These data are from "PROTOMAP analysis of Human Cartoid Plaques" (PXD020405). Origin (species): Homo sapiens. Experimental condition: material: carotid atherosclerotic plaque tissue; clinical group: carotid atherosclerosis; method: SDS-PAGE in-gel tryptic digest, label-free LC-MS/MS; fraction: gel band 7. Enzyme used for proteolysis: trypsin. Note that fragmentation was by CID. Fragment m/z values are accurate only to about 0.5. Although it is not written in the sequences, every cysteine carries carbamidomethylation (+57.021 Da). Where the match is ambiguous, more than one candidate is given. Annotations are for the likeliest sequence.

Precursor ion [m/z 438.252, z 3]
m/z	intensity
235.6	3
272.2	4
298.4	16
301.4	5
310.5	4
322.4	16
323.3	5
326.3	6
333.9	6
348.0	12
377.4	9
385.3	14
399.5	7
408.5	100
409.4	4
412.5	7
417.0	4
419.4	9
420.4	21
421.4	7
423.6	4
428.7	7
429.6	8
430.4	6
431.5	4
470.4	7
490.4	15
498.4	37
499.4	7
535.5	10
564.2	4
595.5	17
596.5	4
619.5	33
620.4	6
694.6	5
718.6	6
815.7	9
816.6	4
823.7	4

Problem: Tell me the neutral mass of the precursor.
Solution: 1311.734 Da, found by subtracting 1.00728 from the m/z and multiplying the difference by 3.

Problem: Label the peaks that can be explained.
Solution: b6++ (298.4) | b7++ (348.0) | y3 (377.4) | y7++ (408.5) | b8++ (412.5) | a5 (470.4) | y4 (490.4) | b5 (498.4) | b5 isotope (499.4) | b6 (595.5) | b6 isotope (596.5) | y5 (619.5) | y5 isotope (620.4) | b7 (694.6) | y6 (718.6) | y7 (815.7) | y7 isotope (816.6) | b8 (823.7)

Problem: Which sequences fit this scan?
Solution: IIDGVPVEITEK [99%]

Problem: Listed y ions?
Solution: y3, y4, y5, y6 and y7.